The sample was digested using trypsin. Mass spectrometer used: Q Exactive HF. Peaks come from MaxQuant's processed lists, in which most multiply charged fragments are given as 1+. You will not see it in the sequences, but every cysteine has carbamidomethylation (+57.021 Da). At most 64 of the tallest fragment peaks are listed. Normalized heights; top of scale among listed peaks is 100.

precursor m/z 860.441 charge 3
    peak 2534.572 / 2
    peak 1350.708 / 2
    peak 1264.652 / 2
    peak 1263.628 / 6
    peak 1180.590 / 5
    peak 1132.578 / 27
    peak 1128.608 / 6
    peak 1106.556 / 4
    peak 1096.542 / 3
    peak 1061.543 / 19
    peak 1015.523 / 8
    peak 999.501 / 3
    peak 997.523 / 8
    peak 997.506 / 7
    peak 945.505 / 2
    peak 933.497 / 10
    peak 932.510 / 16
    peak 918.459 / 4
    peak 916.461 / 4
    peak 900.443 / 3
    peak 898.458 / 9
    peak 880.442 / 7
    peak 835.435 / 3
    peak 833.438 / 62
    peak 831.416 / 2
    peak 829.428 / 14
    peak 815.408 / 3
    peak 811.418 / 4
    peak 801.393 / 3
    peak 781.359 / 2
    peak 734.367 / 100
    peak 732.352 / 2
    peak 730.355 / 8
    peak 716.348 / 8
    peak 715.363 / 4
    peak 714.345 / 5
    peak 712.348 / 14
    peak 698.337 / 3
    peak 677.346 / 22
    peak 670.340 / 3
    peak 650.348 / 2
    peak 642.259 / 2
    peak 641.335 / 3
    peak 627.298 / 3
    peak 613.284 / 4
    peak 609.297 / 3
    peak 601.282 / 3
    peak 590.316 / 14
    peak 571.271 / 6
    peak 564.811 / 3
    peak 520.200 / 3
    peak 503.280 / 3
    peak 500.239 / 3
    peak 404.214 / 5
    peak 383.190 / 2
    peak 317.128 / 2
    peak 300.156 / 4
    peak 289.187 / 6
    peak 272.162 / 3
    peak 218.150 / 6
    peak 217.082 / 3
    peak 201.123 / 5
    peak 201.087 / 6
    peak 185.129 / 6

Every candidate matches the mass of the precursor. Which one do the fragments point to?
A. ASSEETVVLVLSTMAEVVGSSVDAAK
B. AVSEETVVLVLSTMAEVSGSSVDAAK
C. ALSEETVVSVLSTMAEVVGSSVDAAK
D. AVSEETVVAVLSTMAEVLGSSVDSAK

Pick C, ALSEETVVSVLSTMAEVVGSSVDAAK. b and y ions with a match: 15 for A, 9 for B, 19 for C and 3 for D.

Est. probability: 0.99
Assignments: 218.15 = y2, 289.19 = y3, 404.21 = y4, 503.28 = y5, 590.32 = y6, 677.35 = y7, 734.37 = y8, 833.44 = y9, 932.51 = y10, 1061.54 = y11, 1132.58 = y12, 1263.63 = y13, 185.13 = b2, 272.16 = b3, 730.36 = b7, 829.43 = b8, 916.46 = b9, 1015.52 = b10, 1128.61 = b11, 201.12 = y2-NH3, 716.35 = y8-H2O, 383.19 = b4-H2O, 613.28 = b6-H2O, 712.35 = b7-H2O, 811.42 = b8-H2O, 898.46 = b9-H2O, 997.52 = b10-H2O, 201.09 = internal-AE, 217.08 = internal-SE, 300.16 = internal-AEV